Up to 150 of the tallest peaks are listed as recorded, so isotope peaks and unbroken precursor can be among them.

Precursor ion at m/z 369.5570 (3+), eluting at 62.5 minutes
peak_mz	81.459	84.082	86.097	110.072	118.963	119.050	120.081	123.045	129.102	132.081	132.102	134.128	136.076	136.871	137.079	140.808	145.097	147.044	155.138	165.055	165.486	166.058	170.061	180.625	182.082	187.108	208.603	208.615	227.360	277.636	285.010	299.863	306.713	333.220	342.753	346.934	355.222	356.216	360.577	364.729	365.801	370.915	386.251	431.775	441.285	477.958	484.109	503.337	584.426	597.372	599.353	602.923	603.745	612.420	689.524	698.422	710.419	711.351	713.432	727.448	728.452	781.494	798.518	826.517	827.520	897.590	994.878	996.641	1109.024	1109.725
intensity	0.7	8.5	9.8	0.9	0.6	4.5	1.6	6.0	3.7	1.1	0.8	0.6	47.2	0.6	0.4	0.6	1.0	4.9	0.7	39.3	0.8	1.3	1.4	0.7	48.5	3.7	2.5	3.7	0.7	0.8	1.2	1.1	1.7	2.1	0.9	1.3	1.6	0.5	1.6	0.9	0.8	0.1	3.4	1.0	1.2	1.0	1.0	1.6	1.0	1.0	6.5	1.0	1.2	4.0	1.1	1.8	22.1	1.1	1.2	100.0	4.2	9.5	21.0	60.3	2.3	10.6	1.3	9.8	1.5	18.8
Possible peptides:
1) KTRIIDVVY, probability 0.99
Modified residues: none | Calculated monoisotopic mass: 1105.6495 Da | Precursor error: -0.3 ppm | Explained intensity: 67% | Bonds covered: 5 of 8 | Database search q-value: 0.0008 | From protein: Small ribosomal subunit protein eS8 (RPS8, P62241) | Location: 75-83 | Species: Homo sapiens | Neutral mass: 1105.649 Da
Annotated peaks:
182.082 y1 +Y
386.251 b3 +KTR
612.420 b5 +II
306.713 b5 2+
727.448 b6 +D
826.517 b7 +V
710.419 b6-NH3
355.222 b6-H2O 2+
584.426 a5
798.518 a7
84.082 imm. K-NH3
86.097 imm. L/I
136.076 imm. Y
137.079 imm. Y isotope
728.452 b6 isotope
827.520 b7 isotope

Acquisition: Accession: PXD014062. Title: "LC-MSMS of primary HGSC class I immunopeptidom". Sample organism: Homo sapiens. No protease step here; the peptides were measured undigested. The experiment used Q Exactive HF as its mass spectrometer.